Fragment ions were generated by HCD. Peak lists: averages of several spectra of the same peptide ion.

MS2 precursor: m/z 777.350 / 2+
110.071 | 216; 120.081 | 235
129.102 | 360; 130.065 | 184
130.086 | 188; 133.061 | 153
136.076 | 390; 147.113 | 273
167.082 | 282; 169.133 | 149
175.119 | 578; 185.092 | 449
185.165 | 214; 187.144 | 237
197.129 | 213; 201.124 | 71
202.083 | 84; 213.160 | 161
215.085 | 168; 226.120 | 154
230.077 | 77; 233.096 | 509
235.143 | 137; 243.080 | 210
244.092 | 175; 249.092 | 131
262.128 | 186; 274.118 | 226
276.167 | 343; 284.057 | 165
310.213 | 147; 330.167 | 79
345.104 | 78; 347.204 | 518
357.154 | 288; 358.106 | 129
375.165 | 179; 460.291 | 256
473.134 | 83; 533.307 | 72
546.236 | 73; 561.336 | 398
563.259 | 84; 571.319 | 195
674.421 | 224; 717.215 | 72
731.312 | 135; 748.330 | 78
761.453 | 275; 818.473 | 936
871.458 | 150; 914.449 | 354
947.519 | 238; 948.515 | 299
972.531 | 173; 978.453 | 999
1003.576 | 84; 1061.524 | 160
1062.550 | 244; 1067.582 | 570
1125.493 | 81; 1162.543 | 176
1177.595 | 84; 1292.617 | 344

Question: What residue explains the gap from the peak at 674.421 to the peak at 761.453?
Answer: A difference of 87.032 is observed; it matches serine (S), residue mass 87.032.

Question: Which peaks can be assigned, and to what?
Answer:
y1 175.119
y2 276.167
y3 347.204
y4 460.291
y5 561.336
y6 674.421
y7 761.453
y8 818.473
y9 947.519
b2-H2O 243.080
b3-H2O 358.106
a2 233.096

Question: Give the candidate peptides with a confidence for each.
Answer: EMDAN[+45.9877]EGSLTLATR 99%